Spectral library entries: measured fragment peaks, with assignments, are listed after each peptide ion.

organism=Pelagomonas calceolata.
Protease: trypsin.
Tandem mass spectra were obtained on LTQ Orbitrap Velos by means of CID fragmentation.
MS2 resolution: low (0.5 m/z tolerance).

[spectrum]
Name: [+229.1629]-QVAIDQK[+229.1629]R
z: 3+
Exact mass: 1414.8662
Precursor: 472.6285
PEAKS
330.79  100 <y3++>; 630.11  80; 631.50  49; 621.78  35 <b7++>; 756.58  35 <b5>; 358.33  23 <b1>; 322.05  21; 528.42  21 <b3>; 530.03  19 <y7++>; 230.15  17
331.47  15; 757.58  10 <b5 isotope>; 175.12  9 <y1>; 629.28  9; 313.58  8; 502.47  7; 620.84  6; 758.52  5; 641.62  5; 429.36  5 <a2>
594.66  5; 486.35  5; 379.87  4; 593.88  4; 441.55  4; 523.76  4; 291.57  4; 515.49  4; 643.60  4; 359.25  4 <b1 isotope>
503.39  4; 623.42  4; 446.71  3; 344.24  3; 608.25  3; 504.44  3; 440.20  3; 600.31  3; 529.26  3 <b3 isotope>; 437.13  3
658.38  3; 388.30  3 <y4++>; 428.46  3; 376.41  3; 601.58  3; 485.26  3; 578.54  3; 575.86  3; 386.09  3; 445.44  3
585.44  3; 301.55  2; 644.47  2; 506.49  2; 444.32  2; 613.67  2; 442.61  2; 636.77  2; 345.33  2; 231.43  2
607.26  2; 505.40  2; 229.25  2; 632.67  2
Estimated probability: 95%

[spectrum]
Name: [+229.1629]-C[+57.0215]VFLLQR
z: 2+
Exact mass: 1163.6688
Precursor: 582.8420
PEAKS
666.66  100; 749.43  52 <b4>; 796.92  47; 609.02  44; 787.70  37; 1008.59  36; 636.34  35 <b3>; 795.81  34; 417.25  34; 1007.59  33
862.54  30 <b5>; 1009.58  25; 666.03  23; 775.51  23 <y6>; 532.32  21; 676.45  20 <y5>; 750.41  19 <b4 isotope>; 489.25  19 <b2>; 390.25  19 <b1>; 513.79  19
382.23  18; 230.14  17; 1006.64  16; 760.78  16; 175.08  16 <y1>; 552.56  15; 1010.61  15; 935.52  14; 990.65  14 <b6>; 863.55  14 <b5 isotope>
500.17  14; 623.37  13; 722.64  13; 476.34  13; 420.80  13; 637.39  13 <b3 isotope>; 362.23  12 <a1>; 430.80  12; 537.28  12; 723.44  10
677.84  10; 888.50  10; 647.33  10; 776.58  10 <y6 isotope>; 721.11  10; 514.51  8; 347.25  8; 406.81  8; 710.64  8; 376.31  8
529.42  8 <y4>; 936.53  8; 991.66  8 <b6 isotope>; 490.40  8 <b2 isotope>; 1011.64  7; 286.14  7 <y2-NH3>; 589.50  7; 549.56  7; 463.33  7; 461.30  7 <a2>
657.45  7; 773.83  6; 416.29  6 <y3>; 269.14  6
Estimated probability: 99%

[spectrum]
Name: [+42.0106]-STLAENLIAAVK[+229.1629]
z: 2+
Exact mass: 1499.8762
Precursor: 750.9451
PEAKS
376.18  100 <y1>; 1125.56  78 <b11>; 475.26  51 <y2>; 617.34  44 <y4>; 546.33  41 <y3>; 1026.50  34 <b10>; 771.38  33 <b7>; 884.45  32 <b8>; 1126.61  27 <b11 isotope>; 955.56  22 <b9>
1027.55  16 <b10 isotope>; 885.43  12 <b8 isotope>; 377.35  12 <y1 isotope>; 718.49  10; 772.32  10 <b7 isotope>; 826.25  9; 516.20  8 <a5>; 618.31  8 <y4 isotope>; 1338.61  7; 1017.71  6
956.52  6 <b9 isotope>; 476.30  6 <y2 isotope>; 714.34  5; 713.09  5; 375.22  5; 706.83  5; 720.27  5; 986.51  5; 547.23  4 <y3 isotope>; 474.33  4
655.74  4; 1339.74  4; 616.54  4; 938.38  4 <b9-NH3>; 693.64  4; 702.02  4; 528.24  4 <y3-H2O>; 721.09  4; 415.28  3 <b4>; 635.45  3
676.55  3; 658.43  3; 694.46  3; 957.67  3; 708.88  3; 344.09  3 <b3>; 633.88  3; 810.76  3; 669.64  3; 723.27  3
687.45  3; 675.55  3; 688.38  3; 663.87  3; 630.40  3; 544.13  3 <b5>; 354.10  3; 696.36  3; 648.63  3; 795.56  2
707.84  2; 677.34  2; 692.06  2; 359.04  2
Estimated probability: 99%

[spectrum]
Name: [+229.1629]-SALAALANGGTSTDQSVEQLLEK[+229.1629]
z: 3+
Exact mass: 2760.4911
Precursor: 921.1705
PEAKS
1072.81  100 <b20++>; 645.39  65; 1067.33  50; 756.47  40 <b6>; 1129.43  40 <b21++>; 988.60  40 <y6>; 1193.84  36 <b22++>; 376.26  36 <y1>; 1123.42  33; 505.24  29 <y2>
618.32  29 <y3>; 827.49  26 <b7>; 515.03  25; 889.10  24; 646.42  23; 1156.68  22 <b11>; 773.56  22; 1072.18  20; 930.32  19; 888.00  19
884.58  18; 1124.57  18; 806.75  18; 628.32  17; 1064.36  17; 941.55  16 <b8>; 731.48  16 <y4>; 838.01  15 <b16++>; 871.52  15; 1148.66  15
880.19  15; 828.81  14; 786.34  14; 664.09  14 <b13-H2O++>; 994.27  14; 998.52  13 <b9>; 572.55  13; 1174.74  13 <y8>; 1023.56  13; 970.70  13
844.88  12; 643.33  12 <b5>; 878.84  12; 849.06  12; 980.59  11 <b9-H2O>; 859.59  11 <y5>; 788.94  11; 785.36  11 <b15-H2O++>; 487.22  11; 942.70  11 <b8 isotope>
1159.68  11; 850.72  10; 600.27  10; 700.58  10; 1612.83  10; 545.24  10; 1158.65  10; 716.20  10; 1184.50  10; 757.51  9 <b6 isotope>
1057.56  9; 995.49  9; 352.99  9; 1045.39  9
Estimated probability: 99%

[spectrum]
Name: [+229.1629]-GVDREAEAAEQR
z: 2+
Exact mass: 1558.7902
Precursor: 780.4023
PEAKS
750.69  100; 501.21  60 <b3>; 303.08  59 <y2>; 1257.60  54 <b10>; 574.28  51 <y5>; 693.34  37 <b11++>; 1258.58  36 <b10 isotope>; 530.32  36 <y9++>; 742.00  33; 986.51  28 <b7>
702.63  26; 701.82  25; 741.31  25; 903.45  24 <y8>; 1059.49  24 <y9>; 750.06  21; 987.52  20 <b7 isotope>; 694.12  18; 629.27  16; 703.39  16
575.23  16 <y5 isotope>; 1385.69  16 <b11>; 1060.47  14 <y9 isotope>; 1386.66  14 <b11 isotope>; 615.37  13; 743.84  13; 502.24  12 <b3 isotope>; 742.78  11; 500.24  11; 1239.58  11 <b10-H2O>
1240.80  10; 1229.76  10; 622.46  9; 1259.61  9; 657.40  9 <b4>; 684.34  9; 740.59  9; 1403.78  9; 969.56  9 <b7-NH3>; 628.36  9
904.55  9 <y8 isotope>; 287.07  9 <b1>; 286.14  8 <y2-NH3>; 958.62  8; 386.17  8 <b2>; 1042.65  8; 666.71  8; 732.79  8; 885.45  8 <y8-H2O>; 493.63  8
754.31  8; 630.16  8; 744.85  8; 751.56  8; 1368.73  8 <b11-NH3>; 886.39  7; 715.68  7; 685.06  7; 1367.70  7 <b11-H2O>; 304.14  7
1128.59  7 <b9>; 648.64  7; 665.80  7; 679.36  7
Estimated probability: 99%

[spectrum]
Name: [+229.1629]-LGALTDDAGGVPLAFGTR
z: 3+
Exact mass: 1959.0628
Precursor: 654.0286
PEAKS
761.51  100 <y7>; 600.54  85 <b11++>; 550.98  65 <b10++>; 762.50  32 <y7 isotope>; 1100.65  26 <b10>; 381.17  22 <y7++>; 1199.71  14 <b11>; 586.42  13; 522.29  12 <b9++>; 622.90  8
493.76  8; 1101.58  8 <b10 isotope>; 741.16  7 <b14++>; 814.73  6 <b15++>; 381.81  6; 584.41  6 <b4>; 599.78  5; 1200.70  5 <b11 isotope>; 480.26  5 <y4>; 763.46  4
974.62  4 <y10>; 542.09  4; 458.21  3; 743.53  3 <y7-H2O>; 917.54  3 <y9>; 333.35  3 <y3>; 664.46  3 <y6>; 577.47  3; 522.98  3; 986.56  3 <b8>
372.31  3 <a2>; 552.13  3; 915.58  2 <b7>; 550.22  2; 587.20  2; 860.50  2; 591.45  2; 513.26  2; 471.23  2; 1102.72  2
1201.64  2; 744.42  2 <y7-H2O isotope>; 489.38  2; 494.62  2; 975.64  2 <y10 isotope>; 685.51  2; 481.38  2 <y4 isotope>; 705.57  2; 918.52  2 <y9 isotope>; 620.55  2
484.97  2; 547.76  1; 760.82  1; 376.29  1; 417.33  1; 601.55  1; 987.54  1 <b8 isotope>; 893.60  1; 487.85  1; 843.54  1
582.06  1; 554.21  1; 627.06  1; 897.83  1
Estimated probability: 99%